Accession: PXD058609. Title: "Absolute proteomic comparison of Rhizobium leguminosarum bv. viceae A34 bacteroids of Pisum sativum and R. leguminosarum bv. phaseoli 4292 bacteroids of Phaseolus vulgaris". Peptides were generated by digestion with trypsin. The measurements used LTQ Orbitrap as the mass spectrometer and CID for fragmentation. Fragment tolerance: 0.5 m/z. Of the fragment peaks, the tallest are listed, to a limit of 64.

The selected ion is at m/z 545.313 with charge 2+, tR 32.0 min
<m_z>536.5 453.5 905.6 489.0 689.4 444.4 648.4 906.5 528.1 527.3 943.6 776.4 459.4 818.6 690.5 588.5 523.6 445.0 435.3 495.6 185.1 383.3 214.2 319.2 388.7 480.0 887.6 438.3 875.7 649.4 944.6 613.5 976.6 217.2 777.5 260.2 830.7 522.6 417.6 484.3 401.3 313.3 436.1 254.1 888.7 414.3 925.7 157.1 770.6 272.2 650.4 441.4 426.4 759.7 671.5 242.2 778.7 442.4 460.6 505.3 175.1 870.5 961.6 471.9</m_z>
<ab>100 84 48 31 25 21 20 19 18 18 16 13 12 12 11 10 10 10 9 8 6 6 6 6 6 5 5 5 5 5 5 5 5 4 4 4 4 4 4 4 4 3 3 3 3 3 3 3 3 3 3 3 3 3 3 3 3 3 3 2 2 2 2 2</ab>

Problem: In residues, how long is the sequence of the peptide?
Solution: The peptide has 10 residues.

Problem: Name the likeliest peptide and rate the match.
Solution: {"LASETEAKIK": "almost certain"}

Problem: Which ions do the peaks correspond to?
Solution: 536.5 [precursor-H2O++], 453.5 [y8++], 905.6 [y8], 489.0 [y9++], 689.4 [y6], 444.4 [y8-H2O++], 906.5 [y8 M+1], 943.6 [b9], 459.4 [y4], 818.6 [y7], 690.5 [y6 M+1], 588.5 [y5], 185.1 [b2], 383.3 [b4-H2O], 887.6 [y8-H2O], 944.6 [b9 M+1], 613.5 [b6-H2O], 976.6 [y9], 260.2 [y2], 830.7 [b8], 484.3 [b5-H2O], 401.3 [b4], 254.1 [b3-H2O], 925.7 [b9-H2O], 157.1 [a2], 272.2 [b3], 441.4 [y4-H2O], 671.5 [y6-H2O], 242.2 [y2-H2O], 460.6 [y4 M+1]

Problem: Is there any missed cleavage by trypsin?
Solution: 1 missed: after K8.

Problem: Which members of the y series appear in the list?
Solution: y2, y4, y5, y6, y7, y8 and y9.

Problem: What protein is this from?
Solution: BMP family ABC transporter substrate-binding protein (DLJ82_0557, A0A2Z4YAA1, Rhizobium leguminosarum), residues 301 to 310 (shared; other genes: 1).